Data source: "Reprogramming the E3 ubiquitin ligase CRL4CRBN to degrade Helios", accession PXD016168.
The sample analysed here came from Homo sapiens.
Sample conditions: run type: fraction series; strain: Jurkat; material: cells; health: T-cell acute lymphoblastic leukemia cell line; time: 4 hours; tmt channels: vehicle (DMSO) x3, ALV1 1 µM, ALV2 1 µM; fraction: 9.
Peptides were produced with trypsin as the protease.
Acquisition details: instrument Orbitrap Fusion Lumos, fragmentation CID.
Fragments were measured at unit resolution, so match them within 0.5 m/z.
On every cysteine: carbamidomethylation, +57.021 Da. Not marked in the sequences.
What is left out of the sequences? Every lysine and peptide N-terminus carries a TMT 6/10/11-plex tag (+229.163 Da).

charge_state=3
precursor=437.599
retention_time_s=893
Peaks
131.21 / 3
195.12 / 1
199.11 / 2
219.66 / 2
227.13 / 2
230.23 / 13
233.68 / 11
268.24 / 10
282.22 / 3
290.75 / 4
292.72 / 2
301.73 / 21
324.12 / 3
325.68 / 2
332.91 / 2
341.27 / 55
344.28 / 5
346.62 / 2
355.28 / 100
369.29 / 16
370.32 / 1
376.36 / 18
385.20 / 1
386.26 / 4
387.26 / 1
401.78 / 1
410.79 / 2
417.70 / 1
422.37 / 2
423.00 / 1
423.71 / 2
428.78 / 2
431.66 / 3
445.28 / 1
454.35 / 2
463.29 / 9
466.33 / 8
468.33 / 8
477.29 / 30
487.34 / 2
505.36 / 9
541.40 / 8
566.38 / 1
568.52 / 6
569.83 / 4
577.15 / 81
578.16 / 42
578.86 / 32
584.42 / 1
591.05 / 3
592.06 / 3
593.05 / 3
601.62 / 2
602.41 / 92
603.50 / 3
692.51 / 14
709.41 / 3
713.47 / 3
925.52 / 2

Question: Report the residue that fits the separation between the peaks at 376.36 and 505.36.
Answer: It works out to 129.00, which fits glutamate (E) (residue mass 129.04).

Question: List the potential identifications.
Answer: RPPEPEK
How sure: 0.99

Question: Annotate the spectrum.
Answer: 376.36 -> y_1, 505.36 -> y_2, 602.41 -> y_3, 301.73 -> y_3^2, 925.52 -> y_6, 463.29 -> y_6^2, 386.26 -> b_1, 290.75 -> b_3^2, 709.41 -> b_4, 355.28 -> b_4^2, 468.33 -> b_6^2, 487.34 -> y_2-H2O, 713.47 -> y_4-H2O, 454.35 -> y_6-H2O^2, 466.33 -> b_2-NH3, 692.51 -> b_4-NH3, 387.26 -> b_1 13C, 603.50 -> y_3 13C

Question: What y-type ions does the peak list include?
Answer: y1, y2, y3 and y6.